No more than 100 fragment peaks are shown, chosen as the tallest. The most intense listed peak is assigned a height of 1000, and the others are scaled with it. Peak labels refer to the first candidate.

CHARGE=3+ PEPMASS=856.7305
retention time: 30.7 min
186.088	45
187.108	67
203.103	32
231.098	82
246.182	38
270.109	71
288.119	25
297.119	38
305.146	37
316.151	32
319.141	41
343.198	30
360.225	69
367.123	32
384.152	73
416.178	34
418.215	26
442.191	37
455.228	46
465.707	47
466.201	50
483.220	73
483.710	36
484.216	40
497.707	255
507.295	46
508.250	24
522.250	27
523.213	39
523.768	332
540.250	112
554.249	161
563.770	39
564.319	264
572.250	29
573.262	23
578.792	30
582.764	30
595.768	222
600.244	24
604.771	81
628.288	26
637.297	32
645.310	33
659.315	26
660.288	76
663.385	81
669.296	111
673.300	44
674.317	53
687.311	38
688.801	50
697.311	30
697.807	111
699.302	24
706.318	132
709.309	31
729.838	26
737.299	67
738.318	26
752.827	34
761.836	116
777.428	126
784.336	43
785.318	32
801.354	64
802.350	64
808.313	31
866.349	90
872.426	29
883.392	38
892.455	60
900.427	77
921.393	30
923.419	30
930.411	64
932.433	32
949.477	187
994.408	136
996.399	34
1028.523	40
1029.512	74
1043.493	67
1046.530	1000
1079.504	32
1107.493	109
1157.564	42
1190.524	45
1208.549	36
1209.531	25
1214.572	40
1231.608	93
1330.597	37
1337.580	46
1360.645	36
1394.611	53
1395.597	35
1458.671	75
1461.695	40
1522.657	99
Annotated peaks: y2 +VK 246.182; y3 +N 360.225; y4 +F 507.295; y5 +G 564.319; y6 +V 663.385; y7 +N 777.428; y8 +D 892.455; y9 +G 949.477; y10 +P 1046.530; y10²⁺ 523.768; y12 +GQ 1231.608; y13 +E 1360.645; y14 +T 1461.695; b2 +SV 187.108; b3 +E 316.151; b5 +M(ox)H 600.244; b6 +H 737.299; b7 +E 866.349; b8 +Q 994.408; b8²⁺ 497.707; b9 +L 1107.493; b9²⁺ 554.249; b10 +T 1208.549; b10²⁺ 604.771; b11 +E 1337.580; b11²⁺ 669.296; b12 +G 1394.611; b12²⁺ 697.807; b13 +Q 1522.657; b13²⁺ 761.836; y3-NH3 343.198; y10-H2O 1028.523; y10-NH3 1029.512; y11-NH3 1157.564; y11-H2O²⁺ 578.792; b7-CH4SO 802.350; b8-CH4SO 930.411; b9-CH4SO 1043.493; b10-H2O 1190.524; b10-H2O²⁺ 595.768; b11-H2O²⁺ 660.288; b12-H2O²⁺ 688.801; b13-CH4SO 1458.671; b13-H2O²⁺ 752.827; b14-H2O²⁺ 801.354; a5 572.250; a6 709.309; a9 1079.504; GQ internal 186.088; TE-CO internal 203.103; TE internal 231.098; PGD internal 270.109; TEG internal 288.119; GFN internal 319.141; PGDN internal 384.152; TEGQ internal 416.178; PGDNV internal 483.220; HEQL internal 508.250
Proposed sequence: SVEM(ox)HHEQLTEGQPGDNVGFNVK
Probability correct: 0.99
Competing matches: none in contention
Molecular formula: C108H166N32O39S
Precursor mass error: -0.5 ppm
Intensity explained: 77%
Bond coverage: 19 of 22
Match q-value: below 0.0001

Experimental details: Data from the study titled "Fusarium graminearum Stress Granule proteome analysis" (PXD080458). The material is from Fusarium graminearum. Experimental condition: extract: stress granule-enriched fraction. Proteins were digested with trypsin. Data were collected on Q Exactive.